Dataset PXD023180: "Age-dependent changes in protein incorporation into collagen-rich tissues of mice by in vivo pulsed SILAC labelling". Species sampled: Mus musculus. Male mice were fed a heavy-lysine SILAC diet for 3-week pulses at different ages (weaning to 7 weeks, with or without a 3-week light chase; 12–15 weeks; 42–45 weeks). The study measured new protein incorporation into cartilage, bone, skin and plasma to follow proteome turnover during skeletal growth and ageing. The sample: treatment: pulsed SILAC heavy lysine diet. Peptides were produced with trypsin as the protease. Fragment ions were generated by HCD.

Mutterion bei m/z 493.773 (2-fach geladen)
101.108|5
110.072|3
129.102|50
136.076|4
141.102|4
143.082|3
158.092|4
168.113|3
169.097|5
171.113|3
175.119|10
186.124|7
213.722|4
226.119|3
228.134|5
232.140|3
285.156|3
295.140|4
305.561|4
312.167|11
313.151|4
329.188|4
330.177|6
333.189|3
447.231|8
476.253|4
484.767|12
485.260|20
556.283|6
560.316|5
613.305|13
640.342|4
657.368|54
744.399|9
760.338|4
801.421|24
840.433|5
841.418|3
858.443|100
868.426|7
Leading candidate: KGGSPLNTGR
Confidence in the match: high, 99%
PTMs: none
Chemical formula: C40H71N15O14
Calculated mass: 985.5305 Da
Share of listed intensity explained: 73%
Bond coverage: 9 of 9
Organism: Mus musculus
Order not fixed by the main ion series: none
Assignments: 101.108 is a1+; 158.092 is y1-NH3+; 168.113 is b2-H2O+; 169.097 is b2-NH3+; 175.119 is y1+; 186.124 is b2+; 226.119 is b3-NH3+; 228.134 is int(LN); 232.140 is y2+; 312.167 is b4-H2O+; 313.151 is b4-NH3+; 329.188 is y6++; 330.177 is b4+; 333.189 is y3+; 447.231 is y4+; 484.767 is precursor-H2O++; 485.260 is precursor-NH3++; 560.316 is y5+; 640.342 is y6-NH3+; 657.368 is y6+; 744.399 is y7+; 801.421 is y8+; 840.433 is y9-H2O+; 841.418 is y9-NH3+; 858.443 is y9+